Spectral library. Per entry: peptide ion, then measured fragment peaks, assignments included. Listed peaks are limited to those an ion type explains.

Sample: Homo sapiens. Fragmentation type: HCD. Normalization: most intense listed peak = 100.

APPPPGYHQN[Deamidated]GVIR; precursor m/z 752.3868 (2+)
picco 101.071 int. 11 <immonium Q>
picco 110.071 int. 20 <immonium H>
picco 136.076 int. 13 <immonium Y>
picco 141.102 int. 100 <a2>
picco 169.097 int. 89 <b2>
picco 175.119 int. 30 <y1>
picco 195.112 int. 26 <internal-PP>
picco 266.149 int. 22 <b3>
picco 363.201 int. 7 <b4>
picco 444.292 int. 71 <y4>
picco 559.323 int. 7 <y5>
picco 571.291 int. 33 <y10^2>
picco 619.816 int. 82 <y11^2>
picco 668.341 int. 71 <y12^2>
picco 687.374 int. 7 <y6>
picco 716.868 int. 28 <y13^2>
picco 717.371 int. 29 <y13^2 M+1>
picco 1044.518 int. 10 <y9>
picco 1141.572 int. 34 <y10>
picco 1238.628 int. 47 <y11>
picco 1335.677 int. 58 <y12>
Reliability: 99%

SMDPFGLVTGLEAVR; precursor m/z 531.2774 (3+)
picco 120.081 int. 9 <immonium F>
picco 143.118 int. 9 <internal-GL-CO>
picco 159.077 int. 5 <internal-TG>
picco 171.113 int. 5 <internal-GL>
picco 175.119 int. 14 <y1>
picco 191.085 int. 30 <a2>
picco 201.124 int. 5 <internal-VT>
picco 217.134 int. 11 <internal-PF-CO>
picco 219.080 int. 15 <b2>
picco 245.129 int. 9 <internal-PF>
picco 274.188 int. 7 <y2>
picco 294.179 int. 4 <y5^2>
picco 302.150 int. 17 <internal-PFG>
picco 334.107 int. 11 <b3>
picco 345.225 int. 22 <y3>
picco 373.214 int. 6 <y7^2>
picco 415.235 int. 14 <internal-PFGL>
picco 417.178 int. 8 <internal-DPFG>
picco 456.257 int. 4 <y4-H2O>
picco 474.268 int. 46 <y4>
picco 514.305 int. 6 <internal-PFGLV>
picco 587.352 int. 24 <y5>
picco 617.243 int. 4 <b6-H2O>
picco 635.251 int. 20 <b6>
picco 644.374 int. 77 <y6>
picco 745.422 int. 100 <y7>
picco 748.334 int. 43 <b7>
picco 844.490 int. 20 <y8>
picco 847.398 int. 6 <b8>
picco 1014.591 int. 11 <y10>
Reliability: 99%

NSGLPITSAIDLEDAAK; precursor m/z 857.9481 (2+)
picco 129.103 int. 13 <y1-H2O>
picco 147.113 int. 14 <y1>
picco 183.150 int. 22 <internal-LP-CO>
picco 184.072 int. 8 <b2-H2O>
picco 202.083 int. 82 <b2>
picco 211.145 int. 15 <internal-LP>
picco 241.095 int. 11 <b3-H2O>
picco 259.104 int. 100 <b3>
picco 312.192 int. 8 <internal-PIT>
picco 344.193 int. 17 <a4>
picco 372.190 int. 18 <b4>
picco 672.355 int. 20 <y13^2>
picco 761.368 int. 10 <y7>
picco 874.445 int. 9 <y8>
picco 945.484 int. 8 <y9>
picco 1032.529 int. 12 <y10>
picco 1133.569 int. 23 <y11>
picco 1343.709 int. 63 <y13>
Reliability: 99%

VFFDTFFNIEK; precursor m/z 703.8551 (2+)
picco 120.081 int. 82 <immonium F>
picco 129.102 int. 2 <y1-H2O>
picco 147.112 int. 5 <y1>
picco 219.149 int. 100 <a2>
picco 235.107 int. 5 <internal-FD-CO>
picco 247.144 int. 47 <b2>
picco 258.143 int. 5 <y2-H2O>
picco 263.101 int. 6 <internal-FD>
picco 276.154 int. 7 <y2>
picco 346.138 int. 6 <internal-FDT-H2O>
picco 364.149 int. 7 <internal-FDT>
picco 389.238 int. 6 <y3>
picco 409.184 int. 2 <internal-FFN>
picco 410.171 int. 5 <internal-FFD>
picco 503.284 int. 12 <y4>
picco 571.780 int. 2 <y9-H2O^2>
picco 650.354 int. 20 <y5>
picco 797.413 int. 17 <y6>
picco 898.468 int. 29 <y7>
picco 995.486 int. 3 <y8-H2O>
picco 996.463 int. 7 <y8-NH3>
picco 1013.490 int. 36 <y8>
picco 1142.555 int. 6 <y9-H2O>
picco 1160.563 int. 64 <y9>
picco 1307.638 int. 9 <y10>
Reliability: 99%